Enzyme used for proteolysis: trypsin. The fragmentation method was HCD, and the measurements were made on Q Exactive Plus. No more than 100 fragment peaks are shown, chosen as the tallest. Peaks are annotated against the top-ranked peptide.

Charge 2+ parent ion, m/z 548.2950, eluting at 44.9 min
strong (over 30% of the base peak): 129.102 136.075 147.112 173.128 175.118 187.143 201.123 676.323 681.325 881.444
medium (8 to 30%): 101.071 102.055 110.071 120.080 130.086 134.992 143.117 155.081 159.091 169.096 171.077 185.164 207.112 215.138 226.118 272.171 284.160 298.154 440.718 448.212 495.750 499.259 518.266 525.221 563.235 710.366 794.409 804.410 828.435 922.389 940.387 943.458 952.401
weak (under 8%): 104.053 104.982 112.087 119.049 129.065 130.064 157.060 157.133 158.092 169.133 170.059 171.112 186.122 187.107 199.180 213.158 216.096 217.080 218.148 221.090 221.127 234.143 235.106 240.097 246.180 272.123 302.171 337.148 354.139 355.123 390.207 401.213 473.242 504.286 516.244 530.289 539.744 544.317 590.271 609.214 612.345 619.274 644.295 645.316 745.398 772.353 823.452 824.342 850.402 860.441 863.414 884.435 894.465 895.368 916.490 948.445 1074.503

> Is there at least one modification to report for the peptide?
Nope.

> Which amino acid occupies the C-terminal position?
Arginine (R)

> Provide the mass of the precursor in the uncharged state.
Mass (neutral) 1094.575 Da, computed as (m/z − 1.00728) × 2.

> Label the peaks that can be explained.
101.07 [imm. Q], 112.09 [imm. R-NH3], 136.08 [imm. Y], 158.09 [y1-NH3], 175.12 [y1], 187.14 [a2], 215.14 [b2], 284.16 [b3-H2O], 302.17 [b3], 390.21 [y3], 518.27 [y4], 681.33 [y5], 794.41 [y6], 881.44 [y7]

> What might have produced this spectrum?
TLSLYQNTR (0.99)

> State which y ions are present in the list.
y1, y3, y4, y5, y6 and y7.